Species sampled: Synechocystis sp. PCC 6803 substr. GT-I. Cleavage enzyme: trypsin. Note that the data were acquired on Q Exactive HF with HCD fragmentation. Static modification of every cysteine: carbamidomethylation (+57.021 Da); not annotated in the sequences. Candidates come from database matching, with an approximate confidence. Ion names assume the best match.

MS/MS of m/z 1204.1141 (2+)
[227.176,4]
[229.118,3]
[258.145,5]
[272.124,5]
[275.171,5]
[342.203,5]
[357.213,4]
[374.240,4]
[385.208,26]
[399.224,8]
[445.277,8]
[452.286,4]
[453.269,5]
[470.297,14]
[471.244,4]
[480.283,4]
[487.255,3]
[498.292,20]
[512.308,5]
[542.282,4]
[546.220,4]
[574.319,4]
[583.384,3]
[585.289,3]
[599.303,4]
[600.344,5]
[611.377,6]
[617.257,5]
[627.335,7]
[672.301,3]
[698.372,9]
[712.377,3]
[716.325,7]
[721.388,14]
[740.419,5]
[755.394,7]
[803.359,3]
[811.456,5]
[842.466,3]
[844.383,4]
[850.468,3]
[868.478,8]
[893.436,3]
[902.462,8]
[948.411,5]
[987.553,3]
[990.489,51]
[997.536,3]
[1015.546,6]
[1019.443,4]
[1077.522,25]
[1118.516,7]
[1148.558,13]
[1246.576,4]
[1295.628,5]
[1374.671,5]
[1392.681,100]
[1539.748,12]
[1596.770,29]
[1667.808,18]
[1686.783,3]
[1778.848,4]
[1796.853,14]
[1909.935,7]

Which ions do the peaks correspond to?
m/z 275.171: y2
m/z 374.240: y3
m/z 445.277: y4
m/z 574.319: y5
m/z 721.388: y6
m/z 893.436: y8
m/z 990.489: y9
m/z 1077.522: y10
m/z 1148.558: y11
m/z 1295.628: y12
m/z 1392.681: y13
m/z 1539.748: y14
m/z 1596.770: y15
m/z 1667.808: y16
m/z 1796.853: y17
m/z 1909.935: y18
m/z 385.208: b4
m/z 498.292: b5
m/z 611.377: b6
m/z 740.419: b7
m/z 811.456: b8
m/z 868.478: b9
m/z 1015.546: b10
m/z 258.145: y2-NH3
m/z 357.213: y3-NH3
m/z 1374.671: y13-H2O
m/z 1778.848: y17-H2O
m/z 480.283: b5-H2O
m/z 850.468: b9-H2O
m/z 997.536: b10-H2O
m/z 470.297: a5
m/z 583.384: a6
m/z 987.553: a10
m/z 227.176: internal-II
m/z 229.118: internal-DI
m/z 272.124: internal-GVD
m/z 342.203: internal-DII
m/z 471.244: internal-DIIE
m/z 546.220: internal-PGDFE
m/z 617.257: internal-PGDFEA

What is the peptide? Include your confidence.
LGVDIIEAGFPFASPGDFEAVQK
Match confidence: very high

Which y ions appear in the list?
y2, y3, y4, y5, y6, y8, y9, y10, y11, y12, y13, y14, y15, y16, y17 and y18.